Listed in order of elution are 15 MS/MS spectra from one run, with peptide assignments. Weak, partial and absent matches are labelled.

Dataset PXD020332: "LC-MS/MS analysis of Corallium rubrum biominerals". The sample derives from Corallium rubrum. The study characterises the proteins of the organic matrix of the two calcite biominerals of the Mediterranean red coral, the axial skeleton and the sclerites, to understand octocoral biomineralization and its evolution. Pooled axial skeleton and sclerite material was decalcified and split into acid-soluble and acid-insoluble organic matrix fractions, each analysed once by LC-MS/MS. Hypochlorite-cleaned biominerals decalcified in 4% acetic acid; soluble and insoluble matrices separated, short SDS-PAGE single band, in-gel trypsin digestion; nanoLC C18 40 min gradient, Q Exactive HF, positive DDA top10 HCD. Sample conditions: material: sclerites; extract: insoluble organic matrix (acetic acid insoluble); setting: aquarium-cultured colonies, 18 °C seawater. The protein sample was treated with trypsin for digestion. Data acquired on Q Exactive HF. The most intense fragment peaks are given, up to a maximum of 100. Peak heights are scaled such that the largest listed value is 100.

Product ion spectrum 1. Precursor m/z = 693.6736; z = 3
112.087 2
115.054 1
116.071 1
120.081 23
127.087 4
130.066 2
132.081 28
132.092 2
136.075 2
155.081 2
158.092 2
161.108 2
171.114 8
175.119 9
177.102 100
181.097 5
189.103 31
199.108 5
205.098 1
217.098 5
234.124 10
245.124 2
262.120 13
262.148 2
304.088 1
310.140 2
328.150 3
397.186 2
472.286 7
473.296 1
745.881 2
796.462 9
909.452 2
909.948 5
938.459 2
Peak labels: 112.087 R-17 immonium, 120.081 F immonium, 127.087 int(GP-28), 136.075 Y immonium, 155.081 int(GP), 158.092 y1-17, 171.114 int(PT-28), 175.119 y1, 177.102 a1, 181.097 int(PT-18), 199.108 int(PT), 205.098 b1, 234.124 a2, 245.124 y2-17, 262.120 b2, 262.148 y2, 310.140 int(PTE-18), 328.150 int(PTE), 472.286 y4, 745.881 y12^2+, 796.462 y7, 909.452 b15^2+
First choice: [Carbamidomethyl]-FGPTEYC[Carbamidomethyl]NTRPVQPISR
Confidence: 40%

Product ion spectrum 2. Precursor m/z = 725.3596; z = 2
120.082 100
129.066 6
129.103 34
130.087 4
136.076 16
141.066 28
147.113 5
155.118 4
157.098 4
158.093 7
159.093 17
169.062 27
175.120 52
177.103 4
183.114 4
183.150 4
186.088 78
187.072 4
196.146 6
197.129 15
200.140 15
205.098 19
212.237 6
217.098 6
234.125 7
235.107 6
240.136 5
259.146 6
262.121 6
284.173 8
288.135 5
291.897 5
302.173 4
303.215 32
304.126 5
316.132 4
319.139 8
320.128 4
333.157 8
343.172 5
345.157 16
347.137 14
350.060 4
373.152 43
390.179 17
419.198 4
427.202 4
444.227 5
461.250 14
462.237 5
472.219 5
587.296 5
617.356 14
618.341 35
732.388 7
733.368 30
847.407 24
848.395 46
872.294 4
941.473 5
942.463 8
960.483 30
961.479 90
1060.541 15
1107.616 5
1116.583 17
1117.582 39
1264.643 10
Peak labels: 120.082 F immonium, 129.103 int(GV-28), 157.098 int(GV), 158.093 a2, 159.093 W immonium, 169.062 b2-17, 175.120 y1, 177.103 int(FG-28), 186.088 b2, 205.098 int(FG), 234.125 int(NF-28), 262.121 int(NF), 303.215 y2, 316.132 b3-17, 319.139 int(NFG), 333.157 b3, 373.152 b4-17, 390.179 b4, 444.227 int(WQ[Deamidated]K), 472.219 b5-17, 618.341 y4, 733.368 y5, 848.395 y6, 961.479 y7, 1060.541 y8, 1264.643 y10
First choice: ANFGVLN[Deamidated]DWQ[Deamidated]KR
Confidence: 99%
Monoisotopic mass: 1448.7048 Da
Error: -0.1 ppm
From protein: Scleritin (I1VRM5)
Order not shown by the fragments: A1-N2, W9-Q10

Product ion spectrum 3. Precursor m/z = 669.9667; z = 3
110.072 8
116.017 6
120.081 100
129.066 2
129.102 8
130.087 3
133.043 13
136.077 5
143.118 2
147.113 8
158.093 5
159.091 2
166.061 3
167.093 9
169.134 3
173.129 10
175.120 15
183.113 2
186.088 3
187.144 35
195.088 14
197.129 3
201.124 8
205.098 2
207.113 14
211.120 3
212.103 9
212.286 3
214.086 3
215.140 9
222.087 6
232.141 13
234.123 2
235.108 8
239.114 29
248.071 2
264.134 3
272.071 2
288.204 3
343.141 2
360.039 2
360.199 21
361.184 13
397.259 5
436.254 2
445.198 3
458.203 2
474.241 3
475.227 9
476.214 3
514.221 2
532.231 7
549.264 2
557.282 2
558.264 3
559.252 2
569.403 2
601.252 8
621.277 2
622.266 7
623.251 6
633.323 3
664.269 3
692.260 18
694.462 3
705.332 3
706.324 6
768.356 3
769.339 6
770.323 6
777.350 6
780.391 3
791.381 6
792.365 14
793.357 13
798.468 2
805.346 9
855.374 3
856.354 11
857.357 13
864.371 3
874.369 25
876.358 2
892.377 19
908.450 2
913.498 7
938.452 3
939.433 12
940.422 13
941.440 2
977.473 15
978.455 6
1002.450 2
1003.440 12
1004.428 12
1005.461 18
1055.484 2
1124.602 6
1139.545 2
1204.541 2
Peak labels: 120.081 F immonium, 133.043 C(cam) immonium, 158.093 y1-17, 175.120 y1, 232.141 y2, 360.199 y3, 445.198 b3, 458.203 y4-17, 474.241 int(C[Carbamidomethyl]ISI), 475.227 y4, 514.221 b4-18, 532.231 b4, 558.264 y5-64, 622.266 y5, 664.269 a5, 692.260 b5, 705.332 y6-64, 769.339 y6, 777.350 a6, 792.365 y7-64, 805.346 b6, 856.354 y7, 874.369 b7-18, 892.377 b7, 939.433 y8-64, 977.473 a8, 1003.440 y8, 1005.461 b8, 1139.545 y10-64
First choice: RQC[Carbamidomethyl]SC[Carbamidomethyl]ISIFSFM[Oxidation]N[Deamidated]QGR
Confidence: 55%
Could also be: RQC[Carbamidomethyl]SC[Carbamidomethyl]ISIFSFM[Oxidation]NQ[Deamidated]GR (prob. 40%)
From protein: Scleritin (I1VRM5)

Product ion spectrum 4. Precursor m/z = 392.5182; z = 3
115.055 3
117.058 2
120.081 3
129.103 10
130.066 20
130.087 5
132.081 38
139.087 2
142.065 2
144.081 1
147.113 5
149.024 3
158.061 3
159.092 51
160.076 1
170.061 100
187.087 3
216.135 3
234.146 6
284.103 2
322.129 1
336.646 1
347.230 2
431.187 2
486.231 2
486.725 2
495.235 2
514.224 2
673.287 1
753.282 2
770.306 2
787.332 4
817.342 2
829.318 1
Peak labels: 120.081 F immonium, 129.103 y1-18, 130.087 y1-17, 147.113 y1, 159.092 W immonium, 216.135 y2-18, 234.146 y2, 284.103 b2-17, 347.230 y3, 486.231 y8-18^2+, 486.725 y8-17^2+, 495.235 y8^2+, 514.224 y4, 829.318 b6
First choice: WNTFIELSK with a calcium ion in place of two protons (+37.947 Da); the site is not settled
Confidence: 75%

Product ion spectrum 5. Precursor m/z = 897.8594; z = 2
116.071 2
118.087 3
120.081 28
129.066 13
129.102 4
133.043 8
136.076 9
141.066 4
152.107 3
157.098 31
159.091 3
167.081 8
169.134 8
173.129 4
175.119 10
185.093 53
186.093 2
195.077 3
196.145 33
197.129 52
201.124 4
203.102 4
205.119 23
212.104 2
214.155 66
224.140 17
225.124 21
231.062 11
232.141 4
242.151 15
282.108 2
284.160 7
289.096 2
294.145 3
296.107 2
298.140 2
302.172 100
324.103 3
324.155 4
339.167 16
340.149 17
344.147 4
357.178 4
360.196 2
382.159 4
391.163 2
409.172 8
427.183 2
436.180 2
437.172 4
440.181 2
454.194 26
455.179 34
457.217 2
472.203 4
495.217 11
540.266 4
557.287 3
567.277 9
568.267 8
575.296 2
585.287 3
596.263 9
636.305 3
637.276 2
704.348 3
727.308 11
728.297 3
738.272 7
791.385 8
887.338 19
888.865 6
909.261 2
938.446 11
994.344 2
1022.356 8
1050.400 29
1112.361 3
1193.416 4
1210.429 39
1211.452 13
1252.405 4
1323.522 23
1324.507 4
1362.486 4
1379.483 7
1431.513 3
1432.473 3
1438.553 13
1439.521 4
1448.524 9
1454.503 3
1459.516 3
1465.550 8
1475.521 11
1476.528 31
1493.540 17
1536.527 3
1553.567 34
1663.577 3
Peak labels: no ion series assigned
First choice: none found

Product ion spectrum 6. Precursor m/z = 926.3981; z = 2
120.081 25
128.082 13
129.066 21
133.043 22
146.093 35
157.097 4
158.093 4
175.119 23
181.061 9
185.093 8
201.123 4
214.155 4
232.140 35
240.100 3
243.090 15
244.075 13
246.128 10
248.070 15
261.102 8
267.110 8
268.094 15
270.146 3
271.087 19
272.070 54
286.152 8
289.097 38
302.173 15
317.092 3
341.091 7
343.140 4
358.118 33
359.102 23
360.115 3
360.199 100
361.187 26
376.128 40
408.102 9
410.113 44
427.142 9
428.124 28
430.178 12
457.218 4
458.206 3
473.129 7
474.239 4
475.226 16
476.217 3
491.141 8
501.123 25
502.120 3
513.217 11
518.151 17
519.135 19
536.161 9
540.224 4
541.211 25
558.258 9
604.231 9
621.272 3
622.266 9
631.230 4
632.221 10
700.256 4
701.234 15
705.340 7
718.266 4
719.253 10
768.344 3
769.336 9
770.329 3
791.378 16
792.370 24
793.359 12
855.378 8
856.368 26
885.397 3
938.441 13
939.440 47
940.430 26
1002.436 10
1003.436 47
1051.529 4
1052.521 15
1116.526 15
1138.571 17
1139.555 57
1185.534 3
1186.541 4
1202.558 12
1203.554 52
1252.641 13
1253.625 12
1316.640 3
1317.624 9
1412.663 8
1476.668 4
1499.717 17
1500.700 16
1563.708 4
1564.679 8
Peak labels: 120.081 F immonium, 133.043 C(cam) immonium, 158.093 y1-17, 175.119 y1, 201.123 int(IS), 232.140 y2, 248.070 int(C[Carbamidomethyl]S), 261.102 a2, 271.087 b2-18, 272.070 b2-17, 289.097 b2, 358.118 b3-18, 359.102 b3-17, 360.199 y3, 376.128 b3, 408.102 int(C[Carbamidomethyl]SC[Carbamidomethyl]), 457.218 y4-18, 458.206 y4-17, 474.239 int(C[Carbamidomethyl]ISI), 475.226 y4, 518.151 b4-18, 519.135 b4-17, 536.161 b4, 622.266 y5, 631.230 b5-18, 632.221 b5-17, 705.340 y6-64, 718.266 b6-18, 719.253 b6-17, 769.336 y6, 792.370 y7-64, 856.368 y7, 939.440 y8-64, 1003.436 y8, 1052.521 y9-64, 1116.526 y9, 1139.555 y10-64, 1185.534 y10-18, 1186.541 y10-17, 1203.554 y10, 1252.641 y11-64, 1316.640 y11, 1412.663 y12-64, 1476.668 y12, 1563.708 y13
First choice: QC[Carbamidomethyl]SC[Carbamidomethyl]ISIFSFM[Oxidation]N[Deamidated]QGR
Confidence: 60%
Could also be: QC[Carbamidomethyl]SC[Carbamidomethyl]ISIFSFM[Oxidation]NQ[Deamidated]GR (prob. 35%)
From protein: Scleritin (I1VRM5)

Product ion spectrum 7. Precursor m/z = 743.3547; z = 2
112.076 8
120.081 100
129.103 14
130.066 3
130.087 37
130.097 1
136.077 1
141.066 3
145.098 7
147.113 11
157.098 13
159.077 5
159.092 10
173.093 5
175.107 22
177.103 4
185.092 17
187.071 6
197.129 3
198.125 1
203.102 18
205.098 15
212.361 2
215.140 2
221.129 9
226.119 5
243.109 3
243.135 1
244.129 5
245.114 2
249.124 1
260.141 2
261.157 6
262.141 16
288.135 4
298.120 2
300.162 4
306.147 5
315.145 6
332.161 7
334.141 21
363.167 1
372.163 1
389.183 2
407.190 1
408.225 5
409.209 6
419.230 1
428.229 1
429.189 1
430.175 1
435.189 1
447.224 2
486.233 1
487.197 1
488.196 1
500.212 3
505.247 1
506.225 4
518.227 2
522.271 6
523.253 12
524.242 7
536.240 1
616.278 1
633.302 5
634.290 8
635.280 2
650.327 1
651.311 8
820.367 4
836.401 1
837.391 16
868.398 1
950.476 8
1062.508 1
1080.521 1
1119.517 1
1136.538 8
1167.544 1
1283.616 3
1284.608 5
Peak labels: 120.081 F immonium, 129.103 y1-18, 130.087 y1-17, 147.113 y1, 159.077 int(GE-28), 159.092 W immonium, 175.107 a2, 177.103 int(FG-28), 185.092 b2-18, 187.071 int(GE), 203.102 b2, 205.098 int(FG), 215.140 int(EI-28), 221.129 int(TF-28), 243.109 int(QN), 243.135 int(EI), 244.129 y2-18, 245.114 y2-17, 249.124 int(TF), 262.141 y2, 288.135 int(TFG-18), 306.147 int(TFG), 315.145 int(WQ), 332.161 b3-18, 334.141 int(FGE), 389.183 b4-18, 407.190 b4, 409.209 y3, 428.229 int(IWQ), 429.189 int(WQN), 435.189 int(TFGE), 447.224 int(FGEI), 486.233 int(GEIW), 506.225 y4-17, 518.227 b5-18, 523.253 y4, 536.240 b5, 633.302 y10-18^2+, 634.290 y5-17, 651.311 y5, 820.367 y6-17, 837.391 y6, 950.476 y7, 1119.517 y9-17, 1136.538 y9, 1283.616 y10
First choice: TTFGEIWQNFN[Deamidated]K
Confidence: 80%
Could also be: TTFGEIWQN[Deamidated]FNK (prob. 20%)
From protein: Scleritin (I1VRM5)

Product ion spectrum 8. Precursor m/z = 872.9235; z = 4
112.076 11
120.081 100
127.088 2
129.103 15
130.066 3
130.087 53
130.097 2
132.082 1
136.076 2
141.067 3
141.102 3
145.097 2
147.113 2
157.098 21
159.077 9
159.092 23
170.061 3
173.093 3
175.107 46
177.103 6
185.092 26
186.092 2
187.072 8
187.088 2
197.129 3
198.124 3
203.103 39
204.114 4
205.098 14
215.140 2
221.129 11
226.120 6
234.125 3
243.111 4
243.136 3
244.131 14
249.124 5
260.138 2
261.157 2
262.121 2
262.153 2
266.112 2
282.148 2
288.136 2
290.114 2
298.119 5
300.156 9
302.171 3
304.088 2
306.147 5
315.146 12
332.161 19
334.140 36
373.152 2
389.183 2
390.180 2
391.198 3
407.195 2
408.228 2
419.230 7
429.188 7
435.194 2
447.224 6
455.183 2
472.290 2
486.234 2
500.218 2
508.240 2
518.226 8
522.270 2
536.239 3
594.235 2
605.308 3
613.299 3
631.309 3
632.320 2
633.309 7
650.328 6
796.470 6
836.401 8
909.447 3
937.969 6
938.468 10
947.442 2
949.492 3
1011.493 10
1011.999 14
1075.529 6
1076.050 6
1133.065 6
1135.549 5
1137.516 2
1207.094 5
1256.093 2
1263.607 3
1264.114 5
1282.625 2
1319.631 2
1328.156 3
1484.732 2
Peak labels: 120.081 F immonium, 136.076 Y immonium, 159.077 int(GE-28), 159.092 W immonium, 175.107 a2, 177.103 int(FG-28), 185.092 b2-18, 187.072 int(GE), 197.129 int(PV), 198.124 int(QP-28), 203.103 b2, 205.098 int(FG), 215.140 int(EI-28), 221.129 int(TF-28), 226.120 int(QP), 234.125 int(NF-28), 243.111 int(QN), 243.136 int(EI), 244.131 int(N[Deamidated]K), 249.124 int(TF), 262.121 int(NF), 262.153 y2, 282.148 int(GEI-18), 288.136 int(TFG-18), 300.156 int(GEI), 306.147 int(TFG), 315.146 int(WQ), 332.161 b3-18, 334.140 int(FGE), 389.183 b4-18, 390.180 int(QNF), 391.198 int(FN[Deamidated]K), 407.195 b4, 429.188 int(WQN), 447.224 int(FGEI), 472.290 y4, 486.234 int(GEIW), 508.240 a5, 518.226 b5-18, 536.239 b5, 631.309 b6-18, 796.470 y7, 836.401 b14^2+, 909.447 y15^2+, 937.969 y16^2+, 938.468 y16^2+ isotope, 947.442 y23^3+, 1011.493 y17^2+, 1011.999 y17^2+ isotope, 1075.529 y18^2+, 1133.065 y19^2+, 1263.607 y21^2+, 1264.114 y21^2+ isotope
First choice: TTFGEIWQNFN[Deamidated]KFGPTEYC[Carbamidomethyl]NTRPVQPISR
Confidence: 50%
Could also be: TTFGEIWQNFNKFGPTEYC[Carbamidomethyl]N[Deamidated]TRPVQPISR (prob. 15%); TTFGEIWQN[Deamidated]FNKFGPTEYC[Carbamidomethyl]NTRPVQPISR (prob. 5%)

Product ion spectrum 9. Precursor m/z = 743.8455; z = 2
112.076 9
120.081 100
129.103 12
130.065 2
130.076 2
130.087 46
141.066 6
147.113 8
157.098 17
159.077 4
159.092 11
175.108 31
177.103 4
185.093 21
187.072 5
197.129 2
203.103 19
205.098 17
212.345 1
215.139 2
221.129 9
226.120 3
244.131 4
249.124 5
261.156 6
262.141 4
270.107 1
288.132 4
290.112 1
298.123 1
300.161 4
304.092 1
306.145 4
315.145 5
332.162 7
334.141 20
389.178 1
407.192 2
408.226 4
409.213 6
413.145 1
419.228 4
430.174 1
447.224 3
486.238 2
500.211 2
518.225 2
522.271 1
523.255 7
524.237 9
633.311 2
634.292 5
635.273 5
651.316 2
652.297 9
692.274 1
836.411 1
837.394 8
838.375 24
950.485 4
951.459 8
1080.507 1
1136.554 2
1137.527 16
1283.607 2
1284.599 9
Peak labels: 120.081 F immonium, 129.103 y1-18, 130.087 y1-17, 147.113 y1, 159.077 int(GE-28), 159.092 W immonium, 175.108 a2, 177.103 int(FG-28), 185.093 b2-18, 187.072 int(GE), 203.103 b2, 205.098 int(FG), 221.129 int(TF-28), 244.131 y2-18, 249.124 int(TF), 262.141 y2, 306.145 int(TFG), 315.145 int(WQ), 332.162 b3-18, 334.141 int(FGE), 389.178 b4-18, 407.192 b4, 409.213 y3, 430.174 int(WQN[Deamidated]), 447.224 int(FGEI), 486.238 int(GEIW), 518.225 b5-18, 524.237 y4, 634.292 y10-17^2+, 635.273 y5-17, 652.297 y5, 838.375 y6, 951.459 y7, 1080.507 y8, 1137.527 y9, 1284.599 y10
First choice: TTFGEIWQN[Deamidated]FN[Deamidated]K
Confidence: 65%
Could also be: TTFGEIWQ[Deamidated]N[Deamidated]FNK (prob. 20%); TTFGEIWQ[Deamidated]NFN[Deamidated]K (prob. 10%)
From protein: Scleritin (I1VRM5)

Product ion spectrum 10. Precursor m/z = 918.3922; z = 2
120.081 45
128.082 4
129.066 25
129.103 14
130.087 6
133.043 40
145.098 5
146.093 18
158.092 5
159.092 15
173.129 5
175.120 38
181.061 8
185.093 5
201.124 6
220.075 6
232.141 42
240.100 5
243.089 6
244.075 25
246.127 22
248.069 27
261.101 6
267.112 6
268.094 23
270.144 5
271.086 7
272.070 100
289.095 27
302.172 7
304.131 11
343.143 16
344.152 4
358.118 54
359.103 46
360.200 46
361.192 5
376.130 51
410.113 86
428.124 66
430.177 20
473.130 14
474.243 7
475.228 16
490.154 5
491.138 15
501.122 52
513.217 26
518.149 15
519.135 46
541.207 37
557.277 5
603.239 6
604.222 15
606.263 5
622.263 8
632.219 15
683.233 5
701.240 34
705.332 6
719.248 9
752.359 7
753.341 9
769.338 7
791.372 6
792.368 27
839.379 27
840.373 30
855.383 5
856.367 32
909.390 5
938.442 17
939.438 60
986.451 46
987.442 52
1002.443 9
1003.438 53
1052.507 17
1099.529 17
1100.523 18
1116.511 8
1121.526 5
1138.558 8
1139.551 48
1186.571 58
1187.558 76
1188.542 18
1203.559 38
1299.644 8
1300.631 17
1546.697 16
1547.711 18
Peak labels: 120.081 F immonium, 133.043 C(cam) immonium, 158.092 y1-17, 175.120 y1, 232.141 y2, 261.101 a2, 271.086 b2-18, 272.070 b2-17, 289.095 b2, 358.118 b3-18, 359.103 b3-17, 360.200 y3, 376.130 b3, 474.243 int(C[Carbamidomethyl]ISI), 475.228 y4, 513.217 int(FSFM), 518.149 b4-18, 519.135 b4-17, 606.263 y5, 632.219 b5-17, 719.248 b6-17, 753.341 y6, 840.373 y7, 909.390 precursor-18^2+, 987.442 y8, 1100.523 y9, 1187.558 y10, 1300.631 y11, 1547.711 y13
First choice: QC[Carbamidomethyl]SC[Carbamidomethyl]ISIFSFMN[Deamidated]QGR
Confidence: 80%
Could also be: QC[Carbamidomethyl]SC[Carbamidomethyl]ISIFSFMNQ[Deamidated]GR (prob. 10%)
From protein: Scleritin (I1VRM5)

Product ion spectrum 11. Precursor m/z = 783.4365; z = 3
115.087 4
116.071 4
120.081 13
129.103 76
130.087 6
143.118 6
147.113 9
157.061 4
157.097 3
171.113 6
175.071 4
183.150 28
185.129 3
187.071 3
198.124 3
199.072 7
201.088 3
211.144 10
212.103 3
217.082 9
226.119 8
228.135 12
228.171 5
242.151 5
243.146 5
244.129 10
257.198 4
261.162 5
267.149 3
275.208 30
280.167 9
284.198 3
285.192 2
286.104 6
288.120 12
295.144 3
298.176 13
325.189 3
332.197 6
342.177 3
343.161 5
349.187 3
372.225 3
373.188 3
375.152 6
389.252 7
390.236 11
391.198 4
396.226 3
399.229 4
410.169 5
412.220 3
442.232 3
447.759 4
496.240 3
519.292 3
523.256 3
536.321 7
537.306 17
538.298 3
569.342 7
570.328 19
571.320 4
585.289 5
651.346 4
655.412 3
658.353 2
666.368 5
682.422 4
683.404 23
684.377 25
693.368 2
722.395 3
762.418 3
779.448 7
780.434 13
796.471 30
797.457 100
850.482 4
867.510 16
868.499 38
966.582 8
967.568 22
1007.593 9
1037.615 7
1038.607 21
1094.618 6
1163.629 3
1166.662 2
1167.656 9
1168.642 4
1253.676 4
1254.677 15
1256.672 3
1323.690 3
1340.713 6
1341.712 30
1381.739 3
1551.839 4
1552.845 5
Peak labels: 120.081 F immonium, 129.103 y1-18, 130.087 y1-17, 143.118 int(AV-28), 147.113 y1, 157.061 int(SS-18), 157.097 int(VG), 171.113 int(AV), 175.071 int(SS), 185.129 int(AL), 187.071 int(GQ[Deamidated]), 199.072 int(SE-18), 201.088 int(EA), 211.144 b2-17, 212.103 int(NP), 217.082 int(SE), 228.135 int(IN), 228.171 b2, 242.151 int(AVA), 244.129 int(N[Deamidated]K), 257.198 a3, 261.162 int(LF), 267.149 int(FF-28), 275.208 y2, 280.167 int(PLS-18), 284.198 int(VAL), 285.192 b3, 288.120 int(SEA), 295.144 int(FF), 298.176 int(PLS), 325.189 int(INP), 332.197 int(ALF), 343.161 int(VGQ[Deamidated]G), 372.225 y3-18, 375.152 int(SSEA), 390.236 y3, 391.198 int(FN[Deamidated]K), 396.226 b4-18, 399.229 b8^2+, 412.220 int(NPLS), 447.759 b9^2+, 519.292 y4-18, 523.256 int(LFFN[Deamidated]), 537.306 y4, 570.328 b6, 585.289 int(PLSSEA), 655.412 a7, 683.404 b7, 684.377 y5, 779.448 b8-18, 780.434 b8-17, 797.457 b8, 868.499 y7, 967.568 y8, 1007.593 b10, 1038.607 y9, 1094.618 b11, 1167.656 y10, 1254.677 y11, 1323.690 y12-18, 1341.712 y12, 1381.739 b14, 1551.839 b16, 1552.845 b16 isotope
First choice: KVGQ[Deamidated]GVINPLSSEAVALFFN[Deamidated]KK
Confidence: 20%
Could also be: KVGQGVIN[Deamidated]PLSSEAVALFFN[Deamidated]KK (prob. 10%); KVGQ[Deamidated]GVINPLSSEAVALFFNKK picked at isotope +1 (prob. 5%)

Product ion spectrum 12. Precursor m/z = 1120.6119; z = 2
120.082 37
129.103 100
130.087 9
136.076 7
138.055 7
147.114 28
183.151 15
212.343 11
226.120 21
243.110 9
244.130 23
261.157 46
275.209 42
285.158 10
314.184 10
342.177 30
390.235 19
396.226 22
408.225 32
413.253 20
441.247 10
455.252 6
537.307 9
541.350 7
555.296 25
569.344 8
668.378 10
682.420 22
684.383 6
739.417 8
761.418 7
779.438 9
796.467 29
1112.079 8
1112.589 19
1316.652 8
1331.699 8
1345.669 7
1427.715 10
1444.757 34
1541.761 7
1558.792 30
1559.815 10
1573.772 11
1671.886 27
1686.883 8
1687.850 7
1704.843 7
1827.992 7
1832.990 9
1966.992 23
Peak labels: 120.082 F immonium, 129.103 y1-18, 130.087 y1-17, 147.114 y1, 243.110 int(GQG), 244.130 y2-17, 261.157 y2, 285.158 int(VGQ), 342.177 int(VGQG), 396.226 b4-17, 408.225 y3, 413.253 b4, 541.350 a6, 555.296 y4, 569.344 b6, 668.378 y5, 682.420 b7, 739.417 y6, 779.438 b8-17, 796.467 b8, 1331.699 b13, 1427.715 y13-17, 1444.757 y13, 1541.761 y14-17, 1558.792 y14, 1671.886 y15, 1827.992 y17, 1832.990 b18
First choice: KVGQGVINPLSSEAVALFFNK plus a sodium ion in place of a proton (+21.982 Da), site not determined
Confidence: 90%
From protein: Scleritin (I1VRM5)

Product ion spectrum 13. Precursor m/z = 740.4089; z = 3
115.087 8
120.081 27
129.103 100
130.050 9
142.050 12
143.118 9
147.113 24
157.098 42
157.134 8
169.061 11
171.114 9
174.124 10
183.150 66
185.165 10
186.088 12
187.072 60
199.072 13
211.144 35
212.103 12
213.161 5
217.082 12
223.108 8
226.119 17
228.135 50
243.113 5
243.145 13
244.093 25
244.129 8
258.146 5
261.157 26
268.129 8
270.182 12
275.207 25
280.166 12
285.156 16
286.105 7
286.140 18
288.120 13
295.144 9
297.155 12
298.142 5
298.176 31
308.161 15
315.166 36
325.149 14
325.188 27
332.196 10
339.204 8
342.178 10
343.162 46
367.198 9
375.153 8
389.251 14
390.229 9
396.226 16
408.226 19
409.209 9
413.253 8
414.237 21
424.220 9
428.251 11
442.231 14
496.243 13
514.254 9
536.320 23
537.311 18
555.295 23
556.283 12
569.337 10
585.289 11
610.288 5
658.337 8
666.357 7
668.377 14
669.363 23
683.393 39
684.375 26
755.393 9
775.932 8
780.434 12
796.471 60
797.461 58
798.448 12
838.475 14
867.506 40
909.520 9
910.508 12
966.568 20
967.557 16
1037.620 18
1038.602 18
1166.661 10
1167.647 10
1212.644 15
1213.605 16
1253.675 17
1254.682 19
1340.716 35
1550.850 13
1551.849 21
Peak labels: 120.081 F immonium, 129.103 a2, 147.113 y1, 157.098 b2, 244.093 int(GQ[Deamidated]G), 258.146 a3, 268.129 b3-18, 270.182 int(GVI), 275.207 y2, 280.166 int(PLS-18), 286.140 b3, 288.120 int(SEA), 298.176 int(PLS), 315.166 a4, 325.149 b4-18, 325.188 int(INP), 332.196 int(ALF), 343.162 b4, 375.153 int(SSEA), 389.251 y3, 390.229 y6-17^2+, 408.226 int(LFF), 414.237 a5, 424.220 b5-18, 442.231 b5, 514.254 int(PLSSE), 536.320 y4, 537.311 b6-18, 585.289 int(PLSSEA), 666.357 y5-17, 669.363 b7, 683.393 y5, 775.932 y14^2+, 796.471 y6, 867.506 y7, 966.568 y8, 967.557 y18^2+, 1037.620 y9, 1166.661 y10, 1253.675 y11, 1254.682 y11 isotope, 1340.716 y12, 1550.850 y14, 1551.849 y14 isotope
First choice: VGQ[Deamidated]GVINPLSSEAVALFFNKK
Confidence: 90%
Monoisotopic mass: 2218.1998 Da
Error: +2.3 ppm
From protein: Scleritin (I1VRM5)
Order not shown by the fragments: V1-G2, I6-N7, P8-L9

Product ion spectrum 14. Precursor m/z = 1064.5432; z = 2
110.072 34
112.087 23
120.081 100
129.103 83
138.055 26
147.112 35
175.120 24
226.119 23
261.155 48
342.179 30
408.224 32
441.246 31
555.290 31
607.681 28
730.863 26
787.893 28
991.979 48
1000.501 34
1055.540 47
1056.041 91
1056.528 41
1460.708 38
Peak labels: 120.081 F immonium, 129.103 a2, 147.112 y1, 261.155 y2, 342.179 b4, 408.224 y3, 441.246 b5, 555.290 y4, 730.863 y13^2+, 787.893 y14^2+, 1055.540 precursor-18^2+, 1056.041 precursor-17^2+, 1460.708 b15
First choice: VGQGVINPLSSEAVALFFNK, carrying a calcium ion in place of two protons (+37.947 Da) at an undetermined site
Confidence: 40%

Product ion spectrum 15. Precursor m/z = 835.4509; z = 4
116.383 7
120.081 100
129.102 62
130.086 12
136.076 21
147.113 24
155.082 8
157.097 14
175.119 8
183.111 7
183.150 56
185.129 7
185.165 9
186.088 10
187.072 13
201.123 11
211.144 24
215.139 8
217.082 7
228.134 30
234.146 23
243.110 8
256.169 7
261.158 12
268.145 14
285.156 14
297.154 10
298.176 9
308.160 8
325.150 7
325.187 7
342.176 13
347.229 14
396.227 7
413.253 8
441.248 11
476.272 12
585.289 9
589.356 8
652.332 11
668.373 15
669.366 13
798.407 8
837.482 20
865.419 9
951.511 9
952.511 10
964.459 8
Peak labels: 120.081 F immonium, 129.102 a2, 130.086 y1-17, 147.113 y1, 157.097 b2, 183.111 int(LS-18), 183.150 int(PL-28), 185.129 int(AL), 186.088 int(GQ), 201.123 int(LS), 211.144 int(PL), 217.082 int(SE), 228.134 int(IN), 234.146 y2, 243.110 int(GQG), 261.158 int(LF), 285.156 b3, 298.176 int(PLS), 325.150 b4-17, 325.187 int(INP), 342.176 b4, 347.229 y3, 413.253 a5, 441.248 b5, 476.272 y4, 585.289 int(PLSSEA), 589.356 y5, 668.373 b7, 837.482 y7, 951.511 y8, 952.511 y8 isotope
First choice: VGQGVINPLSSEAVALFFN[Deamidated]KKWNTFIELSK picked at isotope +1
Confidence: 45%
Could also be: VGQGVINPLSSEAVALFFNKKWN[Deamidated]TFIELSK picked at isotope +1 (prob. 30%)